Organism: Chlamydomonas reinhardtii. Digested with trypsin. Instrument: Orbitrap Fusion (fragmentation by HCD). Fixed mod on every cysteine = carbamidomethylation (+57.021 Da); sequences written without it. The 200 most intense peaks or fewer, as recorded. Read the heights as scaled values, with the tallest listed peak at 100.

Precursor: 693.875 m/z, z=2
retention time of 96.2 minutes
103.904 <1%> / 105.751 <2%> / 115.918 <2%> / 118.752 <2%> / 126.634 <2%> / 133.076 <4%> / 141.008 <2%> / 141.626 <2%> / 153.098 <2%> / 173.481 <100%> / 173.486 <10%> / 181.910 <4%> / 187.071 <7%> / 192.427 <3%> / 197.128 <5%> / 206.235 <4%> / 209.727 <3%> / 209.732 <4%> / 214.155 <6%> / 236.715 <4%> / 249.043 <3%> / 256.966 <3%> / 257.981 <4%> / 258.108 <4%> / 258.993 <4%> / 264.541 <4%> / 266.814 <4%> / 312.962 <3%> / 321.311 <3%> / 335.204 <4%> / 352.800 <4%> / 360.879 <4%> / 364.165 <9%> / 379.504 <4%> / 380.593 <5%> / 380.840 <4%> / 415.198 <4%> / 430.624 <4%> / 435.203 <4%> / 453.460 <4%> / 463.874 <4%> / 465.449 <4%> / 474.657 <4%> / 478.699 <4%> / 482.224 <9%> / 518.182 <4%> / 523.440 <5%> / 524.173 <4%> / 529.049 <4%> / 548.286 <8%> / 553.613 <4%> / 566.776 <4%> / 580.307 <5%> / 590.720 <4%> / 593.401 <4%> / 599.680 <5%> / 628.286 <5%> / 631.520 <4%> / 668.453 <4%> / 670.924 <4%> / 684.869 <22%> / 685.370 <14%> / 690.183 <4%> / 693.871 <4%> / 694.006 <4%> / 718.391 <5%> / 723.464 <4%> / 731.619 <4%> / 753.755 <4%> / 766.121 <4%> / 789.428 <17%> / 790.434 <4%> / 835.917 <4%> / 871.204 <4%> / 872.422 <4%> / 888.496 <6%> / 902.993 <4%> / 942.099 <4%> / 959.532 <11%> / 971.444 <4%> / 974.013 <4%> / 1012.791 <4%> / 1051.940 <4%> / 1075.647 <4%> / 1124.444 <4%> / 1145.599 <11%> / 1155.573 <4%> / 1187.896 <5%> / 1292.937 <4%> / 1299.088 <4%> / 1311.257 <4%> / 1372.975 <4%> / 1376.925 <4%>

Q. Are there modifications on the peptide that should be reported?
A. No.

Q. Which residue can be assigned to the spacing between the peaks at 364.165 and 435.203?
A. Measured gap 71.038 versus residue mass 71.037: a match to alanine (A).

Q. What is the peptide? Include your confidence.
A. QLGEAVAAVLAGCK [0.99]

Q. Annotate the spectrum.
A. 364.165 = y3 | 435.203 = y4 | 548.286 = y5 | 718.391 = y7 | 789.428 = y8 | 888.496 = y9 | 959.532 = y10 | 1145.599 = y12 | 482.224 = b5-NH3 | 580.307 = b6-H2O | 214.155 = a2 | 684.869 = precursor-H2O^2+ | 693.871 = precursor^2+ | 258.108 = internal-GEA | 685.370 = precursor-H2O^2+ iso1 | 790.434 = y8 iso1

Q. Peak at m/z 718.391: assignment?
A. The ion at m/z 718.391 is y7, corresponding to the last 7 residues (AVLAGCK), charge 1+.

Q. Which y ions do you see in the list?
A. y3, y4, y5, y7, y8, y9, y10 and y12.

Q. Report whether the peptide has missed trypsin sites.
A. The peptide contains none.